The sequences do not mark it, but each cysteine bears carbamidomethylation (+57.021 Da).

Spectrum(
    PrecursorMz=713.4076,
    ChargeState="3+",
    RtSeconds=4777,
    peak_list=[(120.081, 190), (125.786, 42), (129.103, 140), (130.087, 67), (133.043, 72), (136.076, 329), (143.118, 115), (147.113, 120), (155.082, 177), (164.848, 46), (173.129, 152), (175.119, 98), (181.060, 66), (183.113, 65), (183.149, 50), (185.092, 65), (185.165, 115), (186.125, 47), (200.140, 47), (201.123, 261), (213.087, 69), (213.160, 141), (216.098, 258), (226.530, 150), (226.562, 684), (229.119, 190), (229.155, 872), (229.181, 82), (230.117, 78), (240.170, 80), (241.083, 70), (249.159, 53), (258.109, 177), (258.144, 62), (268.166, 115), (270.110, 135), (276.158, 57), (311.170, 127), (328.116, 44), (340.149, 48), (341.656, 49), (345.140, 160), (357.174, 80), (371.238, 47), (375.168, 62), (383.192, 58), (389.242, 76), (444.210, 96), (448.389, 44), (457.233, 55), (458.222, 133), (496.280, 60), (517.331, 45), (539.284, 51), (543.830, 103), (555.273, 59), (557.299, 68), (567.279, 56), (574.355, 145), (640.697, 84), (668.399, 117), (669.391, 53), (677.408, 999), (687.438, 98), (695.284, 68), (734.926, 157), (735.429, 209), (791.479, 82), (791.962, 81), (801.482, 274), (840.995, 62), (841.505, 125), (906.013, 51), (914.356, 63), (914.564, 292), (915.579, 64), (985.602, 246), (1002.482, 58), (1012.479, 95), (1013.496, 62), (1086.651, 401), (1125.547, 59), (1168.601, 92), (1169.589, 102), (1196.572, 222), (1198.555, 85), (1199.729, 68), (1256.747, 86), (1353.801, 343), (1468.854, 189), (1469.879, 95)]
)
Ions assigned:
129.103 → y1-H2O
130.087 → y1-NH3
147.113 → y1
155.082 → int. PG
173.129 → a2
183.113 → b2-H2O
185.092 → int. DP-CO
185.165 → int. VI-CO
186.125 → int. GK
201.123 → b2
213.087 → int. DP
213.160 → int. VI
216.098 → int. SQ
229.119 → int. EV
258.109 → int. QE
258.144 → y2-H2O
268.166 → int. PGI
270.110 → int. DPG
276.158 → y2
311.170 → b3-H2O
345.140 → int. SQE
357.174 → int. QEV
383.192 → int. IDPG
389.242 → y3
444.210 → int. SQEV
458.222 → b4
517.331 → y4
539.284 → b5-H2O
543.830 → y10++
557.299 → b5
574.355 → y5
668.399 → y13-H2O++
677.408 → y13++
687.438 → y6
734.926 → y14++
735.429 → y14++ M+1
791.479 → y15++
801.482 → y7
840.995 → y16++
914.564 → y8
985.602 → y9
1086.651 → y10
1199.729 → y11
1256.747 → y12
1353.801 → y13
1468.854 → y14
Top hit: LSQEVIDPGITALNLGKIEK
Estimated probability: 99%
PTMs: none
Elemental formula: C95H164N24O31
Precursor error: +0.7 ppm
Protein's organism: Fervidobacterium changbaicum
Cleavage: one end was not made by the enzyme
Residues the ladder does not order: L1-S2, Q3-E4

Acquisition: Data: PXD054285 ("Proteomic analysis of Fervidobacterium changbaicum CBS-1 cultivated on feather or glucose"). Taxonomy: Fervidobacterium changbaicum. The sample: strain: CBS-1; genome: CP026721. Digestion: trypsin. The instrument was Orbitrap Exploris 480.